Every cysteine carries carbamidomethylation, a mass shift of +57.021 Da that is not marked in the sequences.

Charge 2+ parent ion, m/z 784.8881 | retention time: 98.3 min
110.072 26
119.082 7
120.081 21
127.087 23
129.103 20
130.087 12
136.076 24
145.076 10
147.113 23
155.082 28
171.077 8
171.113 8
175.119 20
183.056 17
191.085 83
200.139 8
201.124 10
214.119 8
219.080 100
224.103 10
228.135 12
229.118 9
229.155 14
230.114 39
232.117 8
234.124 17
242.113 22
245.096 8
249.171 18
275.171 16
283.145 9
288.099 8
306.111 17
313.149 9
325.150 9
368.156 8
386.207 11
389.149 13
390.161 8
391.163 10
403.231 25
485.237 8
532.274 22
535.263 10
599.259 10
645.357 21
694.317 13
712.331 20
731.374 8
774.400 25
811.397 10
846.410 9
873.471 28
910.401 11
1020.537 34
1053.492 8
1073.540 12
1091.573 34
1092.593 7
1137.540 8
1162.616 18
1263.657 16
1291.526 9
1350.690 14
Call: M[Oxidation]ASTAAFVELEQGAK 0.99
Calculated monoisotopic mass: 1567.7552 Da; Matched intensity: 59%; Bond coverage: 12 of 14; Protein: Methionine--tRNA ligase, cytoplasmic (mars-1, Q20970); Position in protein: 624-638; Organism: Caenorhabditis elegans; Measured neutral mass: 1567.762 Da; Order taken from the database: M1-A2, G13-A14
Labelled peaks: 120.081 [Imm-F], 129.103 [y1-H2O], 130.087 [y1-NH3], 147.113 [y1], 155.082 [b2-CH4SO], 191.085 [a2], 200.139 [y2-H2O], 201.124 [y2-NH3], 219.080 [b2], 229.118 [internal VE], 242.113 [b3-CH4SO], 275.171 [y3], 288.099 [b3-H2O], 306.111 [b3], 386.207 [y4-NH3], 389.149 [b4-H2O], 403.231 [y4], 485.237 [b6-CH4SO], 532.274 [y5], 645.357 [y6], 731.374 [b8-CH4SO], 774.400 [y7], 873.471 [y8], 1020.537 [y9], 1091.573 [y10], 1162.616 [y11], 1263.657 [y12], 1350.690 [y13]
Probably mixed in: TEHGSTVVQNVNIDM[Oxidation]IYGGM[Oxidation]R, 3+, precursor 785.04. Ions: 175.119 [y1], 368.156 [b3], 599.259 [y5], 712.331 [b7], 811.397 [b8], 1053.492 [b10]

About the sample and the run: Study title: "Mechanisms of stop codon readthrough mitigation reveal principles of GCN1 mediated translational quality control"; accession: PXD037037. Species listed for the study: Caenorhabditis elegans and Homo sapiens. Digestion protease: trypsin. Instrument: Q Exactive HF (fragmentation by HCD).